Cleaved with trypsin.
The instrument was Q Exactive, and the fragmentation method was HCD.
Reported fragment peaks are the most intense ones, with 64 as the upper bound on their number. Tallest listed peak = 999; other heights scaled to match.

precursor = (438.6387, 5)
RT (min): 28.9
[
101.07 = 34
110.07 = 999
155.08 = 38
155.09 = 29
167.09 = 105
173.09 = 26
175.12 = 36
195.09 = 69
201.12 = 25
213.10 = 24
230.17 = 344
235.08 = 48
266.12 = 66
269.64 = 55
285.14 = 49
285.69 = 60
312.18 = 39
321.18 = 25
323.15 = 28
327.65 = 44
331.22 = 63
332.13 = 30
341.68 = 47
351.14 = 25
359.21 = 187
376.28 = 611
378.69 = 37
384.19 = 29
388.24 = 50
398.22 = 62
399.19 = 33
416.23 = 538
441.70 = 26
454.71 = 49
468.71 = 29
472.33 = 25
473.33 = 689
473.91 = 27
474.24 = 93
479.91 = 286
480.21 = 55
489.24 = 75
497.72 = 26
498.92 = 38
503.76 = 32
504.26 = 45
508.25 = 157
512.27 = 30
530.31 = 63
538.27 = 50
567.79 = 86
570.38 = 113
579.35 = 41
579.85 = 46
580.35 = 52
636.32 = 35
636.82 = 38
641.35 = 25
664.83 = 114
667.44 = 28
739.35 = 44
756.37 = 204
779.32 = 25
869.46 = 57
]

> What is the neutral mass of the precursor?
Using (m/z − 1.00728) × 5, the mass is 2188.157 Da.

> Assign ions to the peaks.
376.28 y1 +K[+229.1629], 473.33 y2 +P, 570.38 y3 +P, 285.69 y3^2, 667.44 y4 +P, 359.21 b1 +[+229.1629]-E, 416.23 b2 +G, 641.35 b4 +PQ, 756.37 b5 +D, 869.46 b6 +L, 503.76 b7^2 +H, 567.79 b8^2 +Q, 636.32 b9^2 +H, 664.83 b10^2 +G, 489.24 b11^3 +H, 508.25 b12^3 +G, 398.22 b2-H2O, 739.35 b5-NH3, 331.22 a1, 388.24 a2, 155.08 GP internal, 167.09 HG-CO internal, 195.09 HG internal, 266.12 HQ internal, 323.15 QHG internal, 101.07 immonium Q, 110.07 immonium H, 230.17 tag ion, 636.82 b9^2 13C

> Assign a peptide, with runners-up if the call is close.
{"[+229.1629]-EGPQDLHQHGHGPPPK[+229.1629]": "99%"}

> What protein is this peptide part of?
Histidine-rich glycoprotein (HRG, G1U754), residues 468 to 483.

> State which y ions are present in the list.
y1, y2, y3 and y4.